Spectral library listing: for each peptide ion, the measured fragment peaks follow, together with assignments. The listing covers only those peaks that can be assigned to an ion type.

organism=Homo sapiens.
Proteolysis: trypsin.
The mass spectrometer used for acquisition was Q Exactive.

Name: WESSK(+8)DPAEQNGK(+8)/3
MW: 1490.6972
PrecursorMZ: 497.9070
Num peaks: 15
137.116 100 y1-H2O
155.127 17 y1
159.092 25 W immonium
212.149 4 y2
288.134 3 a2
309.164 3 y3-NH3
326.191 5 y3
376.193 3 y7^2
437.221 3 y4-NH3
454.252 3 y4
583.291 4 y5
654.321 5 y6
734.356 3 y7-NH3
751.382 20 y7
866.407 3 y8
Match probability: 99%

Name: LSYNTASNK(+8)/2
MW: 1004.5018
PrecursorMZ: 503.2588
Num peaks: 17
74.060 6 T immonium
86.096 100 L/I immonium
87.055 3 N immonium
136.076 54 Y immonium
137.116 17 y1-H2O
155.128 5 y1
173.129 28 a2
201.124 11 b2
216.098 5 internal NT
269.171 5 y2
278.115 3 internal YN
356.202 8 y3
427.239 9 y4
528.286 9 y5
642.330 8 y6
805.384 8 y7
892.421 5 y8
Match probability: 99%

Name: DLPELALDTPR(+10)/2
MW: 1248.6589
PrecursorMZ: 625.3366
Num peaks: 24
102.055 9 E immonium
185.128 14 y1
189.087 5 internal DT-CO
199.108 56 internal TP
201.124 66 a2
217.082 3 internal DT
227.103 100 internal PE
229.119 11 b2
282.180 13 y2
300.156 4 internal ALD
340.186 23 internal LPE
383.228 43 y3
411.225 10 internal PELA
455.212 4 b4
498.255 15 y4
511.282 12 y9^2
611.340 26 y5
639.342 4 b6
664.360 4 y6-H2O
682.376 49 y6
795.459 49 y7
906.485 6 y8-H2O
924.501 18 y8
1021.557 17 y9
Match probability: 99%

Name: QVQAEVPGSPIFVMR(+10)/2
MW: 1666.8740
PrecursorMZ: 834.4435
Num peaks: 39
120.080 5 F immonium
155.081 5 internal PG
183.076 7 internal AE-H2O
185.127 9 y1
200.103 7 internal QA
200.139 21 a2
201.087 6 internal AE
210.124 13 b2-H2O
211.108 10 b2-NH3
228.134 18 b2
242.114 4 internal PGS
300.156 2 internal AEV
311.134 5 internal QAE-H2O
316.166 4 y2
329.145 14 internal QAE
338.183 10 b3-H2O
339.166 45 b3-NH3
356.193 12 b3
409.219 4 b4-H2O
410.202 20 b4-NH3
415.237 2 y3
427.230 3 b4
428.215 6 internal VQAE
538.261 10 b5-H2O
539.252 8 b5-NH3
556.275 3 b5
562.310 3 y4
637.330 3 b6-H2O
755.400 3 y6-NH3
772.448 5 y6
825.943 5 p-NH3^2
859.466 3 y7
916.494 6 y8
995.527 5 y9-H2O
1013.546 100 y9
1112.619 19 y10
1241.654 7 y11
1312.706 9 y12
1440.748 6 y13
Match probability: 99%